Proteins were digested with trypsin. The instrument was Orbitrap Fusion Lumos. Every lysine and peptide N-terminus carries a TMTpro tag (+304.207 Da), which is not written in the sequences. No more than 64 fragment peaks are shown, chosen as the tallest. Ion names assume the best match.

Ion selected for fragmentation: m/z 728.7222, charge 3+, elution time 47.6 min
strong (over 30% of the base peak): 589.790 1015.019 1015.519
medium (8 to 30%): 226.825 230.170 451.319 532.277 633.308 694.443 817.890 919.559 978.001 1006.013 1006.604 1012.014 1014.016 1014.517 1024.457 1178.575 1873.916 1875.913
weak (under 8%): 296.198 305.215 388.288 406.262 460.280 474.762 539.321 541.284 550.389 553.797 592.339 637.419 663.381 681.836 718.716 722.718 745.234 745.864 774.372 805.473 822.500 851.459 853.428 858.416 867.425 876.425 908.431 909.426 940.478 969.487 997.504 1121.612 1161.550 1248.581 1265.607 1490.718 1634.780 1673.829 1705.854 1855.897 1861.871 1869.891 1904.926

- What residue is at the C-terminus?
  K, that is, lysine.

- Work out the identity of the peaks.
  589.79 -> b7++, 451.32 -> y1, 532.28 -> b6++, 1178.58 -> b7, 694.44 -> y4, 817.89 -> b12++, 633.31 -> b8++, 919.56 -> y6, 550.39 -> y2, 1121.61 -> y8, 722.72 -> prec-H2O+++, 774.37 -> b11++, 1265.61 -> b8, 637.42 -> y3, 460.28 -> y6++, 867.43 -> b13++, 745.86 -> b10++, 681.84 -> b9++, 406.26 -> b1, 1248.58 -> b8-NH3, 1161.55 -> b7-NH3, 592.34 -> b2, 305.22 -> cleaved tag, 805.47 -> y5-NH3, 1490.72 -> b10, 822.50 -> y5, 663.38 -> b3, 1634.78 -> b12, 474.76 -> b5++, 858.42 -> b13-H2O++

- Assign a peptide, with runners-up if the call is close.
  1. TWAREDDSPQGSVK	confident

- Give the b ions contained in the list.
  b1, b2, b3, b5, b6, b7, b8, b9, b10, b11, b12 and b13.

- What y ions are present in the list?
  y1, y2, y3, y4, y5, y6 and y8.

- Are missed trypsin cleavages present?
  Total missed: 1 (after R4).

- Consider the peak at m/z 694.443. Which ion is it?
  At m/z 694.443 the ion is y4, which denotes the last 4 residues (GSVK), charge 1+.